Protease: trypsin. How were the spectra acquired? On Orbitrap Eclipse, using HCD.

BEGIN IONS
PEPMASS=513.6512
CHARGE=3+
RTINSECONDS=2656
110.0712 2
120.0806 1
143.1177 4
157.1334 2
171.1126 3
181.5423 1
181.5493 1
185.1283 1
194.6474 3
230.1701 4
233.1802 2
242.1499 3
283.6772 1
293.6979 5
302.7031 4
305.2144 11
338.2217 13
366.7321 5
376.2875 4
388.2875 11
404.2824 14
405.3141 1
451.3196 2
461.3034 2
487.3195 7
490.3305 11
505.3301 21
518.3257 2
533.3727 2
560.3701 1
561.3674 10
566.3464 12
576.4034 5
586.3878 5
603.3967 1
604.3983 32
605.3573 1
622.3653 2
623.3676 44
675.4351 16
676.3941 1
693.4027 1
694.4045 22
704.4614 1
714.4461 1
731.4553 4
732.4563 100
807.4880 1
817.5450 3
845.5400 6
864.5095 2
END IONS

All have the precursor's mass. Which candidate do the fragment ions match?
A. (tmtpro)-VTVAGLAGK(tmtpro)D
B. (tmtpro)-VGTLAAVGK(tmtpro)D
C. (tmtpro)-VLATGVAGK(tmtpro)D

A: (tmtpro)-VTVAGLAGK(tmtpro)D. Compare the matched b and y ions: 12 for A, 7 for B and 6 for C.

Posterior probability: 99%
Marked peaks: 732.4563 (b5), 623.3676 (y3), 604.3983 (b3), 694.4045 (y4), 505.3301 (b2), 675.4351 (b4), 404.2824 (b1), 566.3464 (y2), 490.3305 (internal GK(tmtpro)), 305.2144 (cleaved tag), 561.3674 (internal AGK(tmtpro)), 487.3195 (b2-H2O), 845.5400 (b6), 586.3878 (b3-H2O), 576.4034 (a3), 143.1177 (internal VA-CO), 376.2875 (a1), 171.1126 (internal VA), 242.1499 (internal AGL), 817.5450 (a6), 864.5095 (y6), 157.1334 (internal LA-CO), 605.3573 (y3-H2O), 283.6772 (y2^2), 676.3941 (y4-H2O), 714.4461 (b5-H2O), 185.1283 (internal LA), 807.4880 (y5), 704.4614 (a5)